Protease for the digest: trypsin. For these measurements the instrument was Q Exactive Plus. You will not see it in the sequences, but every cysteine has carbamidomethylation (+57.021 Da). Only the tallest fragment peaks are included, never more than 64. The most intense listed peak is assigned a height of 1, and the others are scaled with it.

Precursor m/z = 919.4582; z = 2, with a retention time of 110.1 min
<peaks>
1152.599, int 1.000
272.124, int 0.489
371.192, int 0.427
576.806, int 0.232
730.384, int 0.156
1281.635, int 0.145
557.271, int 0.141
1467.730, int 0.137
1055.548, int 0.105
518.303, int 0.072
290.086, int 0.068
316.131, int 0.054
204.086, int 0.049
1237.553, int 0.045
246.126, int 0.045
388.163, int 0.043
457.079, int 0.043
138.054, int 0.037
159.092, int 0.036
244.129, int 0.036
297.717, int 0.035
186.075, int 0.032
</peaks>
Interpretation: (+43.01)-DIVWEPPVEPDNTKR (85%)
Modifications: carbamylation on the N-terminus
Precursor mass error: +0.7 ppm
Backbone bonds with an ion: 7 of 14
Observed mass: 1836.902 Da
Fragment ions: 159.092 imm(W), 244.129 a2, 272.124 b2, 316.131 internal WE, 371.192 b3, 518.303 y4, 557.271 b4, 576.806 y10^2, 730.384 y6, 1055.548 y9, 1152.599 y10, 1281.635 y11, 1467.730 y12